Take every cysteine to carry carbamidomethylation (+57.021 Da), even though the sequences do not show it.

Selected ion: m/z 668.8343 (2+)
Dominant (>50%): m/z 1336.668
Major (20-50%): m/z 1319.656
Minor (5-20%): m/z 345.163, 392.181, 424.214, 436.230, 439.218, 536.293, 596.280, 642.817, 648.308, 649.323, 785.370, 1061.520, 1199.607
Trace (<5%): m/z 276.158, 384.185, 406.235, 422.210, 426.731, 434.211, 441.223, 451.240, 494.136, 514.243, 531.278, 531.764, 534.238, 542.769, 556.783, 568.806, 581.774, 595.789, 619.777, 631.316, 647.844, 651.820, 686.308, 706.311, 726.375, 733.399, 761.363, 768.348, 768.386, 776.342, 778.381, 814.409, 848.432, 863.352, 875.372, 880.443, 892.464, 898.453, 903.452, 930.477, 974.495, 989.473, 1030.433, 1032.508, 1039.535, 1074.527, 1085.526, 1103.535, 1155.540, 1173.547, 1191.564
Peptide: HPQAHVDIYEK (confidence 0.99)
PTMs: none
Calculated monoisotopic mass: 1335.6571 Da
Mass error: -2.3 ppm
Bonds covered: 7 of 10
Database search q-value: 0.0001
Stretches of unproven order: P2-Q3, H5-D7
Fragment assignments: 1336.668 is precursor | 1199.607 is y_10 | 785.370 is b_7 | 439.218 is y_3 | 649.323 is y_5-H2O | 345.163 is b_3-H2O | 392.181 is internal DIY | 1061.520 is b_9 | 648.308 is internal PQAHVD | 436.230 is internal QAHV | 384.185 is b_7-H2O²⁺ | 898.453 is b_8 | 1173.547 is b_10-NH3 | 441.223 is b_8-NH3²⁺ | 595.789 is b_10²⁺ | 974.495 is y_8 | 542.769 is y_9-H2O²⁺ | 434.211 is b_4 | 903.452 is y_7 | 768.348 is b_7-NH3 | 880.443 is b_8-H2O | 276.158 is y_2 | 1085.526 is y_9-NH3

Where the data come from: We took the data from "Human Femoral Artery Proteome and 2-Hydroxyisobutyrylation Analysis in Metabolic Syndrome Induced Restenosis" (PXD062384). Sample source (organism): Homo sapiens. Proteins were digested with trypsin. The measurements were made on timsTOF Pro. Fragment peaks have been charge-reduced to 1+ wherever their charge could be determined.